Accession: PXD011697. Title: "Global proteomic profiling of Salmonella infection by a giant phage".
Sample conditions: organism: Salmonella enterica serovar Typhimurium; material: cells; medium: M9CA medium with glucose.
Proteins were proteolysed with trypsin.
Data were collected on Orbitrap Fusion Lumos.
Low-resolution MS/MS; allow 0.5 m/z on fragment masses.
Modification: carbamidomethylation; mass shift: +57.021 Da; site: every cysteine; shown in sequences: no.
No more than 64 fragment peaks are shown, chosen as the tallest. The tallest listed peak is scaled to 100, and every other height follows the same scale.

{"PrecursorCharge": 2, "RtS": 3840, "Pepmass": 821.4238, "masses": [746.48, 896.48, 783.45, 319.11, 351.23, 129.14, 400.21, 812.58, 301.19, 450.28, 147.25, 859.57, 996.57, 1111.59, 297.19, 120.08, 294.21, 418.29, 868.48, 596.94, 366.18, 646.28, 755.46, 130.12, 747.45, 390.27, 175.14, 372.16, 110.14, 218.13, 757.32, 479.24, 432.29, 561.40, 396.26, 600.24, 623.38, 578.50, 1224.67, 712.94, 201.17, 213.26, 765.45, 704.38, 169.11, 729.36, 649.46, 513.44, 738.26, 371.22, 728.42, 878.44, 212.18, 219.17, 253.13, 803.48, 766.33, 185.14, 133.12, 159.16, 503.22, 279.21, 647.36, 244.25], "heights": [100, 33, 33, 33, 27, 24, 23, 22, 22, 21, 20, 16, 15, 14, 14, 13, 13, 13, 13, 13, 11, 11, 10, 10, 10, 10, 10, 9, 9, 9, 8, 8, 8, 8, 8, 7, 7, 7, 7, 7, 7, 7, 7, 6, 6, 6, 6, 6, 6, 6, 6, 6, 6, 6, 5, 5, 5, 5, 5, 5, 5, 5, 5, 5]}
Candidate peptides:
1. CGTVIDHIPAQVGFK - high, 99%
Modifications: only the fixed ones | Theoretical neutral mass: 1640.8345 Da | Mass error: -0.9 ppm | Explained intensity: 75%
Fragment ions:
147.25,y1
294.21,y2
351.23,y3
450.28,y4
578.50,y5
649.46,y6
746.48,y7
859.57,y8
996.57,y9
1111.59,y10
1224.67,y11
712.94,y13 2+
218.13,b2
319.11,b3
418.29,b4
646.28,b6
783.45,b7
896.48,b8
596.94,b11 2+
129.14,y1-H2O
432.29,y4-H2O
561.40,y5-NH3
728.42,y7-H2O
729.36,y7-NH3
301.19,b3-H2O
400.21,b4-H2O
765.45,b7-H2O
878.44,b8-H2O
133.12,a1
390.27,a4
503.22,a5
868.48,a8
812.58,prec-H2O 2+
110.14,imm H
120.08,imm F
647.36,b6 isotope
747.45,y7 isotope